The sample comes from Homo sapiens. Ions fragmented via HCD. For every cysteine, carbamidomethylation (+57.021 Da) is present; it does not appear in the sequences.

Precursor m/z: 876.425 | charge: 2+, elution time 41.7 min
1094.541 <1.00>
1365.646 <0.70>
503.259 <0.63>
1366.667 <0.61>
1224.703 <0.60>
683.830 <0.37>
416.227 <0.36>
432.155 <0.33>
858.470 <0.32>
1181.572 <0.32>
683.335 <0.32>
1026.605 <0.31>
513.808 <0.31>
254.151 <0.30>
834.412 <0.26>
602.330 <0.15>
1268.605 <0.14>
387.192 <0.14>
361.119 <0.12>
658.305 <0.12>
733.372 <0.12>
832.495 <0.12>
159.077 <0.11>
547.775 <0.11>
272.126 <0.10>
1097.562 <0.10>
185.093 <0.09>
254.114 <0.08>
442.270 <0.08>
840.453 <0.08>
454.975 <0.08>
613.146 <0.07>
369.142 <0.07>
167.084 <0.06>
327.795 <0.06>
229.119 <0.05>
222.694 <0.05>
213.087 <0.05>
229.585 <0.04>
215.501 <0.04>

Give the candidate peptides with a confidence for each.
GTLDPSSPYTMVSPSGR 0.99

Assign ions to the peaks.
[(159.077, "b2"), (167.084, "int. PS-H2O"), (185.093, "int. PS"), (213.087, "int. DP"), (229.119, "int. LD"), (254.114, "int. PSS-H2O"), (254.151, "b3-H2O"), (272.126, "int. PSS"), (387.192, "b4"), (416.227, "y4"), (503.259, "y5"), (547.775, "y10^2"), (602.330, "y6"), (658.305, "b7"), (683.335, "y13^2"), (683.830, "y13^2 isotope"), (733.372, "y7"), (834.412, "y8"), (1094.541, "y10"), (1181.572, "y11"), (1268.605, "y12"), (1365.646, "y13")]

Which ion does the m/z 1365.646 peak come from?
m/z 1365.646 is identified as y13, representing the last 13 residues (PSSPYTMVSPSGR), charge 1+.